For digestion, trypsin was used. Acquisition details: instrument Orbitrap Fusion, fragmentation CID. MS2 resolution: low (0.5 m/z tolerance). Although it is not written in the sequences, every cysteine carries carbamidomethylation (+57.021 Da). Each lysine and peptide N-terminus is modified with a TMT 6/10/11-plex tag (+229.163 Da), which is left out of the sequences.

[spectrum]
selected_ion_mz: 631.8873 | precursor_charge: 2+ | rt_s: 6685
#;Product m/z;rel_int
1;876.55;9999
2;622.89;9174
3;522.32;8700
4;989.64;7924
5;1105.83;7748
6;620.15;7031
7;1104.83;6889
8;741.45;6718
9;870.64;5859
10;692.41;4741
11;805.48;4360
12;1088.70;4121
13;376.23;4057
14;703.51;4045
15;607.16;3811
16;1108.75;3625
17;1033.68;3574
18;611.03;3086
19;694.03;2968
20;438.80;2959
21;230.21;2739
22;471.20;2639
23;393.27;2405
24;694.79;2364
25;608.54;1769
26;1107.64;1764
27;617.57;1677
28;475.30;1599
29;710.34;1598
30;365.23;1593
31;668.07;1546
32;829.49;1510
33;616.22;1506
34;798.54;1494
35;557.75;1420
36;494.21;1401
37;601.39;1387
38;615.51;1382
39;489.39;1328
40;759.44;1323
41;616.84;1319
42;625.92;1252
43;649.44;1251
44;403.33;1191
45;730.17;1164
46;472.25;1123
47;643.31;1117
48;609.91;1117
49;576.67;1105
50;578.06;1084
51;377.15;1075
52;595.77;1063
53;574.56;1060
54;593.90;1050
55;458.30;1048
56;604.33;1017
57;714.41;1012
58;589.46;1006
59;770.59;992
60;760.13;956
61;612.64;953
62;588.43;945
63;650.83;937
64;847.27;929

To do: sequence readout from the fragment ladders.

Taking the precursor at m/z 631.8873 with its charge of 2+, we get a neutral mass of 1261.760 Da.

y fragments, read from the C-terminus, starting with one water and one proton (19.018):
y? 458.30: +439.28 = a stretch that the mass alone does not identify
y? 741.45: +283.15 = a gap that could be P + W
y? 870.64: +129.19 = E
Beyond the last y ion, up to the whole peptide (MH+): 392.13 = Y with the terminal +229.16

In the b series, reading runs from the N-terminus and begins at a proton (1.007):
b1 393.27: +392.26 = Y with the terminal +229.16
b2 522.32: +129.05 = E
b4 692.41: +170.09 = a gap that could be A + V, or G + L/I
b5 805.48: +113.07 = L/I
b6 876.55: +71.07 = A
b7 989.64: +113.09 = L/I
b8 1088.70: +99.06 = V
Final b -> MH+ less water: 156.06 = R

Partial sequence: YE<gap 170.09>LALVR. Any L could be I.

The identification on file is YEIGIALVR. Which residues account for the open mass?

The gap of 170.09 is IG, calculated 170.106.
The whole peptide comes to 1261.760 Da, against 1261.760 measured.

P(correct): 0.99
Marked peaks: a1 at 365.23, b1 at 393.27, y4 at 458.30, b2 at 522.32, parent-18(2+) at 622.89, b4 at 692.41, y7 at 741.45, b5 at 805.48, y8 at 870.64, b6 at 876.55, b7 at 989.64, b8 at 1088.70